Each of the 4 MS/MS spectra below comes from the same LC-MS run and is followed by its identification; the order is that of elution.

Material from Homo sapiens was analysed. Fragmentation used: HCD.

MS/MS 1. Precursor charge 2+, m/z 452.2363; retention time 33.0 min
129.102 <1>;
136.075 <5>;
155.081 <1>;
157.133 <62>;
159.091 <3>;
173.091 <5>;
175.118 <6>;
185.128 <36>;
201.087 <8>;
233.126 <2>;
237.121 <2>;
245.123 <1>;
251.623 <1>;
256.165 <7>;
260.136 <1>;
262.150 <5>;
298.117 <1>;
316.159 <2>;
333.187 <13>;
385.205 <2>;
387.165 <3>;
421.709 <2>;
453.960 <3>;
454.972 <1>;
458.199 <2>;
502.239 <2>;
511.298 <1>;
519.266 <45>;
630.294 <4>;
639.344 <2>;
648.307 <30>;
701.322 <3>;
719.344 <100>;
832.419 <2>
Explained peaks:
* 719.344 = y6
* 157.133 = a2
* 519.266 = y4
* 185.128 = b2
* 648.307 = y5
* 333.187 = y3
* 201.087 = int. AE
* 256.165 = b3
* 175.118 = y1
* 173.091 = int. AE-CO
* 262.150 = y2
* 630.294 = y5-H2O
* 159.091 = imm(W)
* 387.165 = int. AEW
* 385.205 = b4
* 458.199 = int. AEWA
* 502.239 = y4-NH3
* 316.159 = y3-NH3
* 251.623 = y4-NH3^2
* 260.136 = y4^2
* 245.123 = y2-NH3
Leading candidate: ALAEWASR - secure, 99%
Molecular formula: C40H62N12O12

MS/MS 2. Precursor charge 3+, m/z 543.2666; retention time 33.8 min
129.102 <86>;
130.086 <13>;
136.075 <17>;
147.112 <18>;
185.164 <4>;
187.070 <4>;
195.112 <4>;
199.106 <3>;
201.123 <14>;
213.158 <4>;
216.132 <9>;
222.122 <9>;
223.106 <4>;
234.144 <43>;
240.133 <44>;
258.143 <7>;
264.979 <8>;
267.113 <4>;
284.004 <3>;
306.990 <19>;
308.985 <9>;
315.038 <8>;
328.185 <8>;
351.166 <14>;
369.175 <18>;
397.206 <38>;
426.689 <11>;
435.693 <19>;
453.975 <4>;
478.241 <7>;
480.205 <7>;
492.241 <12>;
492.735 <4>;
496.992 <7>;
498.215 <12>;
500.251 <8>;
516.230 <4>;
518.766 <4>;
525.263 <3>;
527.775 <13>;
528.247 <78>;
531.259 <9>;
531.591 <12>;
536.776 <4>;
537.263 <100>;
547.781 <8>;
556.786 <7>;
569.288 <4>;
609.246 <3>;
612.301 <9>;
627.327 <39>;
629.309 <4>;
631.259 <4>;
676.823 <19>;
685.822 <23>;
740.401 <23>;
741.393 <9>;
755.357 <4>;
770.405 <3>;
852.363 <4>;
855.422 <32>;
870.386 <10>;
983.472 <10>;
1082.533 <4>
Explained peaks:
* 537.263 = p-H2O^3
* 129.102 = y1-H2O
* 528.247 = y4
* 240.133 = b2-H2O
* 234.144 = y2
* 627.327 = y5
* 397.206 = y3
* 855.422 = y7
* 685.822 = y11^2
* 740.401 = y6
* 435.693 = b7-H2O^2
* 676.823 = y11-H2O^2
* 369.175 = b3-H2O
* 147.112 = y1
* 136.075 = imm(Y)
* 130.086 = y1-NH3
* 492.241 = b8-H2O^2
* 498.215 = b4-H2O
* 870.386 = b7-H2O
* 983.472 = b8-H2O
* 612.301 = y10-H2O^2
* 216.132 = y2-H2O
* 547.781 = y9-H2O^2
* 500.251 = y12^3
* 328.185 = int. DLV
* 258.143 = b2
* 556.786 = y9^2
* 516.230 = b4
* 1082.533 = b9-H2O
* 213.158 = int. LV
* 492.735 = b8-NH3^2
* 755.357 = b6-H2O
* 185.164 = int. LV-CO
* 199.106 = y3^2
Leading candidate: EKEEEKDLVMYSK - secure, 99%
Molecular formula: C70H114N16O26S

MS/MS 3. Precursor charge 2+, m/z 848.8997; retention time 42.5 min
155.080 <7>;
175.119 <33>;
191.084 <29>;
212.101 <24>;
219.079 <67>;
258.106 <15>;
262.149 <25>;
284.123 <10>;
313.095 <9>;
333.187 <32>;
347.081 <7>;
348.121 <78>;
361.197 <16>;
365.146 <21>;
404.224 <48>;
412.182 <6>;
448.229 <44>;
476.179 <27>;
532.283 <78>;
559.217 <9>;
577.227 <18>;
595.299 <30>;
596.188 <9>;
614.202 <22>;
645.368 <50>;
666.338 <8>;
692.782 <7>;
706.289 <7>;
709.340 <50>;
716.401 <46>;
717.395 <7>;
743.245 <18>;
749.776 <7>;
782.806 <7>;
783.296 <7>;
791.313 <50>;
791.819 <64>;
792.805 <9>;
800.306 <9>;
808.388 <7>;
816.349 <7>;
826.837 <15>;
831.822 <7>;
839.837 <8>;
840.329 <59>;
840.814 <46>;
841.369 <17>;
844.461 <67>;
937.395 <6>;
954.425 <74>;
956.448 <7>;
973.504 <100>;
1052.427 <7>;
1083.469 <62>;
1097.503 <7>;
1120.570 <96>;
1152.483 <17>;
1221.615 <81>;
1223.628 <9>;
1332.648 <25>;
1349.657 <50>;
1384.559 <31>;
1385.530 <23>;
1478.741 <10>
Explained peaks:
* 973.504 = y9
* 1120.570 = y10
* 1221.615 = y11
* 532.283 = y5
* 348.121 = b3
* 844.461 = y8
* 219.079 = b2
* 645.368 = y6
* 404.224 = y4
* 716.401 = y7
* 175.119 = y1
* 333.187 = y3
* 191.084 = a2
* 476.179 = b4
* 1332.648 = y12-NH3
* 262.149 = y2
* 577.227 = b5
* 258.106 = int. EQ
* 284.123 = b3-CH4SO
* 559.217 = b5-H2O
* 666.338 = y12-H2O^2
* 155.080 = b2-CH4SO
* 706.289 = b6-H2O
* 1052.427 = b9
* 412.182 = b4-CH4SO
Leading candidate: M(ox)AEQTFEQAIQAASR - secure, 99%
Molecular formula: C70H113N21O26S

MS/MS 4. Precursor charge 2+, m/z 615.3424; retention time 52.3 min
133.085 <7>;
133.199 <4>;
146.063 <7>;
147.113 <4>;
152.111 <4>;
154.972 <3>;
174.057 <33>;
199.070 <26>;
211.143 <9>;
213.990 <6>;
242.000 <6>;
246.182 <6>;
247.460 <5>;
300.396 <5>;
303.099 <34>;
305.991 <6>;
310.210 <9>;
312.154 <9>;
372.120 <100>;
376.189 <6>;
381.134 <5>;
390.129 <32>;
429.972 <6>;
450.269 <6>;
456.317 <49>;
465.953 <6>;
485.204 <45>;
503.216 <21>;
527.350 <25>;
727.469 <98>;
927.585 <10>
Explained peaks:
* 372.120 = b3-H2O
* 727.469 = y7
* 456.317 = y4
* 485.204 = b4-H2O
* 303.099 = b2
* 174.057 = b1
* 390.129 = b3
* 527.350 = y5
* 503.216 = b4
* 927.585 = y9
* 211.143 = int. PL
* 310.210 = int. PLV
* 146.063 = a1
* 246.182 = y2
* 147.113 = y1
Leading candidate: (ac)-MESLISAPLVK - secure, 99%
Molecular formula: C55H96N12O17S